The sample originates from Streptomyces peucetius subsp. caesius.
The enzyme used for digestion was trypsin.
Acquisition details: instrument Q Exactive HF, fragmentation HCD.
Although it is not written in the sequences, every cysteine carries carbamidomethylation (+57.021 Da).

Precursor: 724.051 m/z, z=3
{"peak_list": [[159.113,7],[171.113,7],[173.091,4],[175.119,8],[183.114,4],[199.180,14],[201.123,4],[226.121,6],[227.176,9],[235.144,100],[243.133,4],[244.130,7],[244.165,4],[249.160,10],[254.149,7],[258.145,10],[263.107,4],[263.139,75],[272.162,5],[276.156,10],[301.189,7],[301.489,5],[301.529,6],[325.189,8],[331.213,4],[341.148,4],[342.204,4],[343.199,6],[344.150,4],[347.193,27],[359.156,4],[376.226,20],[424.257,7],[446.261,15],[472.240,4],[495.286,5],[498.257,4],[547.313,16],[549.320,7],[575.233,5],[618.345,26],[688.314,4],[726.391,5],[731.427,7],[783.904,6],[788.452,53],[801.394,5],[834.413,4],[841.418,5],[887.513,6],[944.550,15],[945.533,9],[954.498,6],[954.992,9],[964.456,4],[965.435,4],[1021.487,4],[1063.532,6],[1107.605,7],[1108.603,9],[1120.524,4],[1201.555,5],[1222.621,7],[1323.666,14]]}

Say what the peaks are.
171.113 is GL internal, 173.091 is AT internal, 183.114 is TV-H2O internal, 199.180 is LI-CO internal, 201.123 is TV internal, 227.176 is LI internal, 235.144 is a2, 244.130 is DK internal, 254.149 is ATV-H2O internal, 258.145 is y2-H2O, 263.139 is b2, 272.162 is ATV internal, 276.156 is y2, 342.204 is LID internal, 343.199 is GLAT internal, 347.193 is y3, 359.156 is DDK internal, 376.226 is b3, 446.261 is y4, 472.240 is IDDK internal, 547.313 is y5, 618.345 is y6, 726.391 is y14 2+, 731.427 is y7, 783.904 is y15 2+, 788.452 is y8, 841.418 is y16 2+, 887.513 is y9, 944.550 is y10, 954.498 is y18 2+, 954.992 is y18 2+ isotope, 1063.532 is b9, 1107.605 is y11, 1108.603 is y11 isotope

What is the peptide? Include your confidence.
{"VYLIDDKTDYGVGLATVAEK": "confident"}

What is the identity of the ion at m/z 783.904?
Assignment for m/z 783.904: y15 2+, i.e. the last 15 residues (DKTDYGVGLATVAEK), charge 2+.

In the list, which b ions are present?
b2, b3 and b9.

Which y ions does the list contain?
y2, y3, y4, y5, y6, y7, y8, y9, y10, y11, y14, y15, y16 and y18.